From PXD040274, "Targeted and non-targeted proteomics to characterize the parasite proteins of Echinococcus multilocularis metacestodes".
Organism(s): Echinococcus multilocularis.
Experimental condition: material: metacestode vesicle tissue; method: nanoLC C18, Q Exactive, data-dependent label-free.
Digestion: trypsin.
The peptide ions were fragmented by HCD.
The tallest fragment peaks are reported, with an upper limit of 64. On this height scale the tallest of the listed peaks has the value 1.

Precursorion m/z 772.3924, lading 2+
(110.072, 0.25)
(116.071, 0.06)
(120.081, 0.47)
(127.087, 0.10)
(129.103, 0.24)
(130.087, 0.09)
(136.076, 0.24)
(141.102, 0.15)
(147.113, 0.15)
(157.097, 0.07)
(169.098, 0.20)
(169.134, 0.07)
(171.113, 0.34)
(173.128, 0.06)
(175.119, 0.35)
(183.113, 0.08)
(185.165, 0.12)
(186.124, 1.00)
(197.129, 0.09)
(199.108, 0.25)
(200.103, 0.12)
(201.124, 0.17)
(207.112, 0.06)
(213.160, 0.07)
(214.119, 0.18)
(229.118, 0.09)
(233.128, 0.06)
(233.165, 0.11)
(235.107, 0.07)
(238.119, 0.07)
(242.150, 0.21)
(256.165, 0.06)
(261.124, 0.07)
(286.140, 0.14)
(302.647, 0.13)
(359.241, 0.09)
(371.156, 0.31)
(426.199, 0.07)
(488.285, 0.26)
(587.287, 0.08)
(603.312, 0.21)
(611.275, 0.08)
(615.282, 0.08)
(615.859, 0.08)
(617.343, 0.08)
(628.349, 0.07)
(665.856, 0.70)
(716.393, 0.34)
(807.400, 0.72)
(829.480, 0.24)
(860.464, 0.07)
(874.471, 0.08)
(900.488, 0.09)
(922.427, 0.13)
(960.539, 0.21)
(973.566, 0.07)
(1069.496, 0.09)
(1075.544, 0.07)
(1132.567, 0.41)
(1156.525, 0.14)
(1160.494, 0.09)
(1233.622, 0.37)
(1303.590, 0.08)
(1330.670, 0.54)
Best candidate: NVPTGDMLLDEALR [secure]
Modified residues: none
Calculated mass: 1542.7712 Da
Mass error: -0.6 ppm
Explained intensity: 38%
Cleavages seen: 10 of 13
Species: Echinococcus multilocularis
Neutral mass: 1542.770 Da
Residues whose order the peaks leave open: N1-V2, D6-M7, A12-L13
Matched peaks: 175.119 = y(1) | 359.241 = y(3) | 488.285 = y(4) | 603.312 = y(5) | 716.393 = y(6) | 829.480 = y(7) | 1075.544 = y(9) | 1132.567 = y(10) | 1233.622 = y(11) | 1330.670 = y(12) | 214.119 = b(2) | 186.124 = a(2) | 371.156 = internal-PTGD | 615.282 = internal-PTGDML